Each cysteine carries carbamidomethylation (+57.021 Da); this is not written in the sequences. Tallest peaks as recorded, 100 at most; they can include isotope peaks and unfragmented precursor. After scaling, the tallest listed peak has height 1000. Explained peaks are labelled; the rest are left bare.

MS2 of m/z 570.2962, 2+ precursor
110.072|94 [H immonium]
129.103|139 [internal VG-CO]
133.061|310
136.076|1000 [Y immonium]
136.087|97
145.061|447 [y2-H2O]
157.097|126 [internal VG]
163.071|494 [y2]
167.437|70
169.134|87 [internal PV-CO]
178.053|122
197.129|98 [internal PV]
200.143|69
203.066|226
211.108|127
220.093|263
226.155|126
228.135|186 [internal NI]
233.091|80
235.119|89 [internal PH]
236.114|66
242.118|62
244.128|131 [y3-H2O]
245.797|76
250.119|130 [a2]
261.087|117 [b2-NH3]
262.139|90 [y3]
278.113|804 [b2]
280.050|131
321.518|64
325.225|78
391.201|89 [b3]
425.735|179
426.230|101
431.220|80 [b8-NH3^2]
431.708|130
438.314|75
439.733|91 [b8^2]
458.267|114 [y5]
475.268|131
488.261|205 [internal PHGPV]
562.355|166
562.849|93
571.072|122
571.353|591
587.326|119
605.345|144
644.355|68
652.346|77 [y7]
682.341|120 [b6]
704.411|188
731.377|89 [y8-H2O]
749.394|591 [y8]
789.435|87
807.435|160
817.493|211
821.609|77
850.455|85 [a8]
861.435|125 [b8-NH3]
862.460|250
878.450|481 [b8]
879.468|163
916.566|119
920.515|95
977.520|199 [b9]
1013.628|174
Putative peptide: YNIPHGPVVGS, 99%
Formula: C52H78N14O15 | Calculated mass: 1138.5771 Da | Backbone bonds with an ion: 6 of 10 | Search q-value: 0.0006 | Protein: Emerin (EMD, P50402) | Protein positions: 19-29 | Measured neutral mass: 1138.578 Da | Order taken from the database: Y1-N2, H5-G6, P7-V8, G10-S11

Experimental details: Species: Homo sapiens. Recorded for this sample: strain: HEK293T; material: cell lysate immunoprecipitate; genotype: overexpression of tagged ZMYND8, ubiquitin and SPOP. Digest: trypsin. The mass spectrometer was LTQ Orbitrap Elite. Fragment m/z values are singly charged equivalents where a charge could be assigned, and as recorded otherwise.